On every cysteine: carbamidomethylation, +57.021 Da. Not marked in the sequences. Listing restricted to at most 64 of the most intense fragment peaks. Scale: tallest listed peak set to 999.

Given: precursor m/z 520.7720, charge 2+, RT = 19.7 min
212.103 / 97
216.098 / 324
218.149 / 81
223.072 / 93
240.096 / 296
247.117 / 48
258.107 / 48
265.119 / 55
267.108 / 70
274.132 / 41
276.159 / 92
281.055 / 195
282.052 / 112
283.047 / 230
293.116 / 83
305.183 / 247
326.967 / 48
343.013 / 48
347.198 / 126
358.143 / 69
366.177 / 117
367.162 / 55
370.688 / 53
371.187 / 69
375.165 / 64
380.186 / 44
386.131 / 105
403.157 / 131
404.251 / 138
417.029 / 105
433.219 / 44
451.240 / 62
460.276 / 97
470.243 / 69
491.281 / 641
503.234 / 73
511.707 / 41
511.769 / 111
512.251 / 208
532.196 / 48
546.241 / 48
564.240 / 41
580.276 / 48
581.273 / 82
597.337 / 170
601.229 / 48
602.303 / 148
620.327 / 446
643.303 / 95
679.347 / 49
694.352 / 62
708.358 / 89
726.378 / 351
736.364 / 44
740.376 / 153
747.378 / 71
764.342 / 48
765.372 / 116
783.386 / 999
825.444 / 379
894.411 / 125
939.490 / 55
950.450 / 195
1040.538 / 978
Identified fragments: b2 at 216.10, y2 at 276.16, y3 at 347.20, VEH internal at 366.18, y4 at 460.28, y8 2+ at 470.24, precursor-H2O 2+ at 511.77, precursor-NH3 2+ at 512.25, b5-NH3 at 564.24, b5 at 581.27, y5 at 597.34, b6 at 694.35, y6-H2O at 708.36, y6 at 726.38, b7-H2O at 747.38, y7 at 825.44, y8 at 939.49, precursor at 1040.54
Putative peptide: TNVEHLAEK (secure)
Modifications: none
Calculated mass: 1039.5298 Da
Share of listed intensity explained: 36%
Cleavages seen: 7 of 8
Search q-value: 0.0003
Source protein: ATP-dependent 6-phosphofructokinase (pfkla, A0A8C7TBN5)
Location: 628-636
Measured neutral mass: 1039.529 Da
Residues whose order the peaks leave open: E8-K9

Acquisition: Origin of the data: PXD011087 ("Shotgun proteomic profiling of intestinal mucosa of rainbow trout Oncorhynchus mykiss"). Source species: Oncorhynchus mykiss. Experimental condition: material: posterior intestinal mucosa; treatment: Yersinia ruckeri biotype 2 (A7959-11) bath exposure; time: 3 days post exposure; extract: FASP tryptic digest. Digestion: trypsin. Acquisition instrument: TripleTOF 5600.